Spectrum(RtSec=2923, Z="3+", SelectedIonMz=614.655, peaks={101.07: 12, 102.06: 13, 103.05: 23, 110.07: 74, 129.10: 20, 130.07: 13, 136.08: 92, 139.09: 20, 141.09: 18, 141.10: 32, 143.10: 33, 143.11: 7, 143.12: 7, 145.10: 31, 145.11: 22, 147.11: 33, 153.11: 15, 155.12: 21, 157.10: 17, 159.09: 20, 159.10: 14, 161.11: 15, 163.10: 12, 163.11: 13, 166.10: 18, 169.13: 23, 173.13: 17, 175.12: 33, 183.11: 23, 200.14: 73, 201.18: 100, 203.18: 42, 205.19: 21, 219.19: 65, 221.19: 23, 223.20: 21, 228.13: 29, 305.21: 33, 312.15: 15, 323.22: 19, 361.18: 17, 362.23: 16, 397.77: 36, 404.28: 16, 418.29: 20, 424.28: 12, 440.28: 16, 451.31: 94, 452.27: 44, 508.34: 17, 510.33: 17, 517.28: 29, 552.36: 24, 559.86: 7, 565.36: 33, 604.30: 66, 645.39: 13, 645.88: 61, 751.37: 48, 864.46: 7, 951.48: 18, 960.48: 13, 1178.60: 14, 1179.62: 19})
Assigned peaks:
175.12 → y1
361.18 → y3
517.28 → y5
604.30 → y6
751.37 → y7
864.46 → y8
951.48 → y9
1178.60 → y12
228.13 → b2
960.48 → b10-H2O
200.14 → a2
102.06 → immonium E
110.07 → immonium H
Proposed peptides:
  NLAVEHGGLSLFSGVGER (confidence 99%)
Share of listed intensity explained: 24% | Cleavages seen: 9 of 17 | Protein: H(+)-transporting two-sector ATPase (atpB, A8CCZ5) | Residues: 8-25 | Stretches of unproven order: N1-L2, A3-H6, G7-L9, G14-V15, G16-E17

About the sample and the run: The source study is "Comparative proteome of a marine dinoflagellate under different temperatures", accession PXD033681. The biological material was derived from Prorocentrum donghaiense. Sample conditions: material: cells; medium: K medium in filtered seawater (30 psu); itraq mix: 19, 22, 25 and 28 °C, two biological replicates each. The proteins had been digested by trypsin. Run on Q Exactive, fragmented with HCD.